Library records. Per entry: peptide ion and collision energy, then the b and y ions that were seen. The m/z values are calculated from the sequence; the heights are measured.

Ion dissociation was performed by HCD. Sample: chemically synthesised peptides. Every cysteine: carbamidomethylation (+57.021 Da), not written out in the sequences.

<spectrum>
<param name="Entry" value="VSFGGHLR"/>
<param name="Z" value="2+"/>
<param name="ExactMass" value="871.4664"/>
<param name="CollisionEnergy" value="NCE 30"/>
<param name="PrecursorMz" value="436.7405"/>
<mz>175.119 187.108 241.645 270.156 288.203 343.690 387.206 425.262 482.283 539.305 686.373 773.405</mz>
<i>13 20 4 17 8 49 28 6 17 100 82 87</i>
<ann>"y1" "b2" "y4++" "y5++" "y2" "y6++" "y7++" "y3" "y4" "y5" "y6" "y7"</ann>
</spectrum>

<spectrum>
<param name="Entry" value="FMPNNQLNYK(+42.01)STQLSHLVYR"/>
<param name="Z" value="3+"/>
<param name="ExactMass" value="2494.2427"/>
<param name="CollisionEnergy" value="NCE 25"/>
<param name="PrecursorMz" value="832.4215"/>
<mz>279.116 338.182 437.251 550.335 602.328 687.394 768.912 774.426 825.934 882.476 887.510 946.505 1003.526 1060.548 1109.074 1203.648</mz>
<i>13 7 3 3 3 10 10 10 20 20 7 7 17 10 100 7</i>
<ann>"b2" "y2" "y3" "y4" "y10++" "y5" "y12++" "y6" "y13++" "y14++" "y7" "y15++" "y16++" "y17++" "y18++" "y10"</ann>
</spectrum>

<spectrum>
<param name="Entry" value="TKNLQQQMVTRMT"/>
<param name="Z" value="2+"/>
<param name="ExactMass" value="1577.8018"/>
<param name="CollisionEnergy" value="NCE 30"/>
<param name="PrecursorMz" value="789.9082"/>
<mz>120.066 230.150 344.193 407.207 457.277 508.255 585.336 607.323 664.859 713.394 730.379 738.364 739.384 841.453 866.422 972.493 994.481 1071.562 1122.539 1172.609 1235.624 1349.666</mz>
<i>2 75 47 23 26 57 15 40 33 13 34 38 42 8 53 9 91 11 76 5 58 100</i>
<ann>"y1" "b2" "b3" "y3" "b4" "y4" "b5" "y5" "b11++" "b6" "b12++" "y6" "y12++" "b7" "y7" "b8" "y8" "b9" "y9" "b10" "y10" "y11"</ann>
</spectrum>

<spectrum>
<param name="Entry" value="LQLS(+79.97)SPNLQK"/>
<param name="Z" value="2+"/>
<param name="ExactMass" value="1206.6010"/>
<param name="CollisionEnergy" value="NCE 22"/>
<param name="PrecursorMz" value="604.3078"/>
<mz>147.113 242.150 275.171 355.234 388.255 483.736 502.298 547.766 599.351 686.383 820.360 853.382 933.444 966.466 1061.503</mz>
<i>10 100 9 19 3 7 1 20 19 13 3 33 6 60 3</i>
<ann>"y1" "b2" "y2" "b3" "y3" "y8++" "y4" "y9++" "y5" "y6" "b7" "y7" "b8" "y8" "b9"</ann>
</spectrum>

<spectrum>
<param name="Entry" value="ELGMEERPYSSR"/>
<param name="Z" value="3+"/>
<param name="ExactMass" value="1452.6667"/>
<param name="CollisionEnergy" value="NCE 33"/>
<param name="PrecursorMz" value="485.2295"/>
<mz>175.119 243.134 305.153 349.183 383.204 447.725 512.246 577.767 606.277 609.299 662.819</mz>
<i>5 2 2 3 11 31 67 12 100 14 6</i>
<ann>"y1" "b2" "y5++" "y3" "y6++" "y7++" "y4" "y9++" "y10++" "y5" "y11++"</ann>
</spectrum>

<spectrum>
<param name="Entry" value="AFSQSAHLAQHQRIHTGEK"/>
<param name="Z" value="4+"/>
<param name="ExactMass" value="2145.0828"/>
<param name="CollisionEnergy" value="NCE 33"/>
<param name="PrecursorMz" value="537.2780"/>
<mz>147.113 191.099 219.113 276.155 333.177 434.225 484.767 518.946 553.297 571.283 571.636 617.326 624.319 643.333 652.845 692.356 709.387 777.916 813.435 856.940</mz>
<i>18 4 18 3 8 11 3 4 4 4 15 7 7 100 20 10 20 27 15 46</i>
<ann>"y1" "y5+++" "b2" "y2" "y3" "y4" "y8++" "y13+++" "y9++" "y5" "y15+++" "y10++" "b17+++" "y17+++" "y11++" "y18+++" "y12++" "y13++" "y14++" "b15++"</ann>
</spectrum>

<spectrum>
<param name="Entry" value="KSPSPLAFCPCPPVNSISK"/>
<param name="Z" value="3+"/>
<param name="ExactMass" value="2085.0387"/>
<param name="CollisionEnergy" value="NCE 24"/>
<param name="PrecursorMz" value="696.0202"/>
<mz>147.113 216.134 234.145 341.200 372.716 400.219 414.734 421.243 434.261 494.750 543.276 548.304 549.784 610.356 623.291 629.800 671.818 681.393 744.425 828.461 841.478 843.921 935.963 970.474 988.492 1001.508 1098.561 1245.575 1258.592</mz>
<i>4 2 3 2 1 4 9 32 1 12 3 2 49 5 10 12 3 18 13 28 100 2 2 3 44 4 40 9 2</i>
<ann>"y1" "b2" "y2" "b7++" "y7++" "b4" "b8++" "y8++" "y4" "b9++" "b10++" "y5" "y10++" "b6" "b11++" "y11++" "b12++" "b7" "y7" "b8" "y8" "y15++" "y17++" "b18++" "b9" "y9" "y10" "b11" "y11"</ann>
</spectrum>

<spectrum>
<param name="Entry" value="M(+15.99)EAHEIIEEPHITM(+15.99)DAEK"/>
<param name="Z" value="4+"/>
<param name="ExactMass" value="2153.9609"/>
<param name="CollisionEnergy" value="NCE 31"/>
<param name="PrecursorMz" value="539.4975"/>
<mz>147.113 276.155 307.616 347.193 364.158 412.197 462.219 480.726 485.181 529.253 593.774 603.289 603.599 609.255 614.224 626.968 658.295 669.982 710.303 714.837 727.308 771.379 823.387 835.901 840.392 960.445 969.435 1057.498</mz>
<i>22 5 10 12 4 3 5 17 7 100 10 12 4 4 16 8 43 4 26 50 17 13 28 3 9 4 7 12</i>
<ann>"y1" "y2" "b5++" "y3" "b6++" "y7++" "y4" "y8++" "b4" "y9++" "y10++" "y15+++" "b15+++" "y5" "b5" "y16+++" "y11++" "y17+++" "y6" "y12++" "b6" "y13++" "y7" "y14++" "b7" "y8" "b8" "y9"</ann>
</spectrum>

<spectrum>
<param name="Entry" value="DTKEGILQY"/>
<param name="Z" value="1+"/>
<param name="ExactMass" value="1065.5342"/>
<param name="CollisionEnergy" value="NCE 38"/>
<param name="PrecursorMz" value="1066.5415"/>
<mz>182.081 217.082 310.140 345.177 423.224 474.219 531.241 644.325 757.409 850.467</mz>
<i>9 20 18 21 5 71 100 27 7 3</i>
<ann>"y1" "b2" "y2" "b3" "y3" "b4" "b5" "b6" "b7" "y7"</ann>
</spectrum>